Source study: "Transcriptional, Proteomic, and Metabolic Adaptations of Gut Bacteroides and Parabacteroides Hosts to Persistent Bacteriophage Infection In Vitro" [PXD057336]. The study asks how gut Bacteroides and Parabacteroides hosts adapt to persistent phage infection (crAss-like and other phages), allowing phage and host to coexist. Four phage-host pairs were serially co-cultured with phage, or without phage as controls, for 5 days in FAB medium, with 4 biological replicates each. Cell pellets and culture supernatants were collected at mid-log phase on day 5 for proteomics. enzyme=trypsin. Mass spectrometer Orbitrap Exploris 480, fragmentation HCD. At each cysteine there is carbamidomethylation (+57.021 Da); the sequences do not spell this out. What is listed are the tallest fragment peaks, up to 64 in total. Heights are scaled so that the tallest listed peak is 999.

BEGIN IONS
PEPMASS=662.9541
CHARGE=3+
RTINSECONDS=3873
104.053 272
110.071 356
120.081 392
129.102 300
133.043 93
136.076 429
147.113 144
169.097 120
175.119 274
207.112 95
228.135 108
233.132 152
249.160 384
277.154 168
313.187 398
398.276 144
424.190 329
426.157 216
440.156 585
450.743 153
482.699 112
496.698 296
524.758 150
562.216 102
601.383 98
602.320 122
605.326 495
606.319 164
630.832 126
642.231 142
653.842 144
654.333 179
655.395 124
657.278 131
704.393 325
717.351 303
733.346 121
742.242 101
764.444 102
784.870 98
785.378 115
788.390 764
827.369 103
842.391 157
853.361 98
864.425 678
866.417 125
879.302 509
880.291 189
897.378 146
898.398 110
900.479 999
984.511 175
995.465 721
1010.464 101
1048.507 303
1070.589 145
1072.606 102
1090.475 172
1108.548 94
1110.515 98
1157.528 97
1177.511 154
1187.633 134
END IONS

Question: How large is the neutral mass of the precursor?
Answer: The m/z less the proton mass (1.00728), all multiplied by 3, is 1985.840 Da.

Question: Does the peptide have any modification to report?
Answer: Yes. The peptide carries the following: deamidation on N1.

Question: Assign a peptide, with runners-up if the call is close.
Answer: N[+0.9840]GMDHADHIMCVSELTR (probable, 95%)

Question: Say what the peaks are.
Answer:
| m/z | ion |
|---|---|
| 104.053 | immonium M |
| 110.071 | immonium H |
| 133.043 | immonium C(cam) |
| 175.119 | y1 |
| 440.156 | b8^2 |
| 496.698 | b9^2 |
| 562.216 | b10^2 |
| 605.326 | y5 |
| 642.231 | b11^2 |
| 657.278 | precursor-NH3^3 |
| 704.393 | y6 |
| 742.242 | b7 |
| 784.870 | y13^2 |
| 785.378 | y13^2 M+1 |
| 864.425 | y7 |
| 879.302 | b8 |
| 995.465 | y8 |
| 1108.548 | y9 |

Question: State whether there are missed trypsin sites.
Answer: None were missed.

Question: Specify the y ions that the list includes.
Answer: y1, y5, y6, y7, y8, y9 and y13.

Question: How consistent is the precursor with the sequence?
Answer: The computed m/z is 662.9537; the error is therefore +0.6 ppm.

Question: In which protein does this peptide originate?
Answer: Glycosyltransferase family 1 protein (DWX27_15070, A0A3E4L0K0, Bacteroides intestinalis), residues 189 to 205 (not unique: other genes encoding it, 1).